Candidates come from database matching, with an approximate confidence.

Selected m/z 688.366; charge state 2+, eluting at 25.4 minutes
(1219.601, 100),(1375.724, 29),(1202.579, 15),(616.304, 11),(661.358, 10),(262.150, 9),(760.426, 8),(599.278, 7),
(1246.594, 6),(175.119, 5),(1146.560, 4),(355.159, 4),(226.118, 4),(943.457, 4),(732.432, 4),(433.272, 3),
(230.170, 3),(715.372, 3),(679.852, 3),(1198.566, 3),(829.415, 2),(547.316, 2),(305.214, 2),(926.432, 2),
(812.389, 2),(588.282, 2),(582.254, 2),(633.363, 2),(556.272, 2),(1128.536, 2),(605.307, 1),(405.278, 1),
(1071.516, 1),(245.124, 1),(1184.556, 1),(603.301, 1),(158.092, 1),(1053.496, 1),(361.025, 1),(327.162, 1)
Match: (+304.21)-QNNVPQESR
Estimated confidence: 99%
Modifications: a TMTpro tag on the N-terminus
Matched intensity: 43%
Bonds covered: 6 of 8
From protein: Mediator of RNA polymerase II transcription subunit 23 (Med23, Q80YQ2)
Residues: 745-753
Residues whose order the peaks leave open: P5-E7
Peak identities:
(1219.601, 100) unassigned,(1375.724, 29) parent,(1202.579, 15) unassigned,(616.304, 11) y5,(661.358, 10) b3,(262.150, 9) y2,(760.426, 8) b4,(599.278, 7) y5-NH3,
(1246.594, 6) unassigned,(175.119, 5) y1,(1146.560, 4) unassigned,(355.159, 4) int(PQE),(226.118, 4) unassigned,(943.457, 4) y8,(732.432, 4) a4,(433.272, 3) b1,
(230.170, 3) unassigned,(715.372, 3) y6,(679.852, 3) parent-NH3++,(1198.566, 3) unassigned,(829.415, 2) y7,(547.316, 2) b2,(305.214, 2) whole tag,(926.432, 2) y8-NH3,
(812.389, 2) y7-NH3,(588.282, 2) unassigned,(582.254, 2) unassigned,(633.363, 2) a3,(556.272, 2) unassigned,(1128.536, 2) unassigned,(605.307, 1) unassigned,(405.278, 1) a1,
(1071.516, 1) unassigned,(245.124, 1) y2-NH3,(1184.556, 1) unassigned,(603.301, 1) unassigned,(158.092, 1) y1-NH3,(1053.496, 1) unassigned,(361.025, 1) unassigned,(327.162, 1) unassigned

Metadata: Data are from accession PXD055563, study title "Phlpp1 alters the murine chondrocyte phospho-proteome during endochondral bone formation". The material is from Mus musculus. The sample: material: chondrocytes; extract: total protein (unenriched); fraction: 01. Cleavage enzyme: trypsin. Recorded on Orbitrap Fusion Lumos.